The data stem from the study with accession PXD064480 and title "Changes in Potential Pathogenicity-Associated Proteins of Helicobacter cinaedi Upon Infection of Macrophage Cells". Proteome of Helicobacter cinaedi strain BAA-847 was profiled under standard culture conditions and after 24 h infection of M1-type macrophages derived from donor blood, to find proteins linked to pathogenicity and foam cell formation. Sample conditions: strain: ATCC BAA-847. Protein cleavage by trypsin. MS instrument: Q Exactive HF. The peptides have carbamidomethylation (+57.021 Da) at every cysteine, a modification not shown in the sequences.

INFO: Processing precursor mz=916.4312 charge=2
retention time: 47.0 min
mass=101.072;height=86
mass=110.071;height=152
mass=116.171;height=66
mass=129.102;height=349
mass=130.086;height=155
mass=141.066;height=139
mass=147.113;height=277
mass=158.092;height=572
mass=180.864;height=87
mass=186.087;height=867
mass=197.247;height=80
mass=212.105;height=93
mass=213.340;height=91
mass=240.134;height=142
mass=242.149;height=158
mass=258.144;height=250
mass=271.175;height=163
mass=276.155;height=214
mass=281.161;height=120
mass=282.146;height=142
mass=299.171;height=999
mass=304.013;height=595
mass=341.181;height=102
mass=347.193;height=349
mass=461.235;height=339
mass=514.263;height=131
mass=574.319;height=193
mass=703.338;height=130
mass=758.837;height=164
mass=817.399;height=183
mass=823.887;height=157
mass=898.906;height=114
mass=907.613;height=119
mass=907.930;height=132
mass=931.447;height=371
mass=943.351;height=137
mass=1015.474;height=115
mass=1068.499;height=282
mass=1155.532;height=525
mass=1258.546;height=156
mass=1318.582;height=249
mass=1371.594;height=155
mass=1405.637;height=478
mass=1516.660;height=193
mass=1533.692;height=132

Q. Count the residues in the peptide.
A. Its length is 16 residues.

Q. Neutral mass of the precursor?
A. 1830.848 Da. Working: subtract the proton mass 1.00728 from the m/z, then multiply by 2.

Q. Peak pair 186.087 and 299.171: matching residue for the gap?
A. The residue mass of leucine or isoleucine (L/I) is 113.084, which matches the gap of 113.084.

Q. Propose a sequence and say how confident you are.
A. NALQSYSHNNELNAEK - 99%

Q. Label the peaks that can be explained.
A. 299.171 (b3+) | 186.087 (b2+) | 158.092 (a2+) | 1155.532 (y10+) | 1405.637 (y12+) | 931.447 (y8+) | 129.102 (y1-H2O+) | 347.193 (y3+) | 461.235 (y4+) | 1068.499 (y9+) | 147.113 (y1+) | 258.144 (y2-H2O+) | 276.155 (y2+) | 574.319 (y5+) | 1516.660 (y13-NH3+) | 817.399 (y7+) | 758.837 (y13-NH3++) | 271.175 (a3+) | 242.149 (LQ internal) | 823.887 (y14++) | 1258.546 (b11+) | 130.086 (y1-NH3+) | 110.071 (imm. H) | 282.146 (b3-NH3+) | 1533.692 (y13+) | 514.263 (b5+) | 281.161 (b3-H2O+) | 101.072 (imm. Q)

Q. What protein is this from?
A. ATP/GTP binding protein (HCBAA847_0053, A0AAI8MKK7), residues 265 to 280.

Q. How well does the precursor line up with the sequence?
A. The m/z should be 916.4321 in theory, so the error is -1.0 ppm.

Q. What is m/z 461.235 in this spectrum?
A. m/z 461.235: y4+, the last 4 residues (NAEK), charge 1+.

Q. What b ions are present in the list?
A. b2, b3, b5 and b11.